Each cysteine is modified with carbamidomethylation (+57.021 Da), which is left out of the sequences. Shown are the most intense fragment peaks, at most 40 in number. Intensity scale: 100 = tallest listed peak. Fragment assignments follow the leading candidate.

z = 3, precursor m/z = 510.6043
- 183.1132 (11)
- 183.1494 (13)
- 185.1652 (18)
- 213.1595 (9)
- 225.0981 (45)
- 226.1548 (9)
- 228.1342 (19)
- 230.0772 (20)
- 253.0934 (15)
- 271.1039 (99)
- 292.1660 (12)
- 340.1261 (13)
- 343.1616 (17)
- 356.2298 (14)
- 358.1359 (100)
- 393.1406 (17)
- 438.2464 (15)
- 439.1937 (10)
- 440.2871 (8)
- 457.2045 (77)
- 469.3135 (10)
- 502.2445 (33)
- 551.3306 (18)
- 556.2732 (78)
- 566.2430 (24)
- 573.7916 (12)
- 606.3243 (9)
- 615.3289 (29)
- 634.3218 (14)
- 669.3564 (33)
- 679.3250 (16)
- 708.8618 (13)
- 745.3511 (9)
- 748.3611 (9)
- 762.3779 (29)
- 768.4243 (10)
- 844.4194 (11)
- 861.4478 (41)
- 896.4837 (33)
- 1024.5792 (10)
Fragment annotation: 271.1039 [y2+ +HD] | 358.1359 [y3+ +S] | 457.2045 [y4+ +V] | 556.2732 [y5+ +V] | 669.3564 [y6+ +I] | 768.4243 [y7+ +V] | 896.4837 [y9+ +GA] | 1024.5792 [y10+ +K] | 708.8618 [y13++ +NDY] | 228.1342 [b2+ +IN] | 343.1616 [b3+ +D] | 634.3218 [b5+ +YK] | 762.3779 [b7+ +GA] | 861.4478 [b8+ +V] | 253.0934 [y2-H2O+] | 340.1261 [y3-H2O+] | 439.1937 [y4-H2O+] | 745.3511 [b7-NH3+] | 844.4194 [b8-NH3+] | 606.3243 [a5+] | 185.1652 [VI-CO internal] | 213.1595 [VI internal] | 225.0981 [SH internal] | 230.0772 [ND internal] | 292.1660 [YK internal] | 356.2298 [KGAV internal] | 393.1406 [NDY internal]
Leading candidate: INDYKGAVIVVSHD 99%
PTMs: none
Precursor error: +1.6 ppm
Taxon: Mus musculus
Precursor neutral mass: 1528.791 Da
Order not shown by the fragments: G6-A7, H13-D14

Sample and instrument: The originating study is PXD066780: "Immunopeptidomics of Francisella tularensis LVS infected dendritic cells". MHC-II (I-Ab) complexes were immunoprecipitated with Y-3P antibody, acid-eluted and cleaned by SCX and C18 solid-phase extraction. Bacterial pellets were lysed in SDC and digested with Lys-C/trypsin. Nano-LC C18 reversed phase with positive-mode HCD DDA on a Q Exactive. The samples were not digested with a protease. Acquisition was done on Q Exactive.